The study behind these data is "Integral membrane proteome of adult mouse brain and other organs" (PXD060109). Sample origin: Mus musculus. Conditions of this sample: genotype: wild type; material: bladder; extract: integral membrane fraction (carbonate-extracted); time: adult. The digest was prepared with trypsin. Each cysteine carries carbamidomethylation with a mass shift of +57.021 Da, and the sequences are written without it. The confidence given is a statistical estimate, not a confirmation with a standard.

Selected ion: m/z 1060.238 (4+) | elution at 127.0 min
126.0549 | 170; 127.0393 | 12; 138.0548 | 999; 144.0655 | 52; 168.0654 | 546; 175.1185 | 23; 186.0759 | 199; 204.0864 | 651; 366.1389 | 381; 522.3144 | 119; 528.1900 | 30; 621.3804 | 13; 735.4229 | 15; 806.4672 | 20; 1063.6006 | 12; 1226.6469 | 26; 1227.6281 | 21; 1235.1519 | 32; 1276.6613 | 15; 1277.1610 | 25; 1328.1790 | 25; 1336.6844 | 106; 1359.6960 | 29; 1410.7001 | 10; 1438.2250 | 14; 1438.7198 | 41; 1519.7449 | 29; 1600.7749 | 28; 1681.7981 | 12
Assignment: LGLSFNSITVMENGSLANVPHLR carrying about 1769 Da of N-glycan of unsettled composition
Conf.: very likely, 90%
Close rivals: none found
Precursor neutral mass: 4236.923 Da
Peaks accounted for: {"HexNAc fragment oxonium": 138.05, "HexNAc fragment oxonium": 144.07, "HexNAc-2H2O oxonium": 168.07, "y_1": 175.12, "HexNAc-H2O oxonium": 186.08, "HexNAc oxonium": 204.09, "HexHexNAc oxonium": 366.14, "y_4": 522.31, "Hex2HexNAc oxonium": 528.19, "y_5": 621.38, "y_6": 735.42, "y_7": 806.47, "y_10": 1063.60, "Y0^2+": 1235.15, "Y1^2+": 1336.68, "Y2^2+": 1438.23, "Y2^2+ isotope": 1438.72}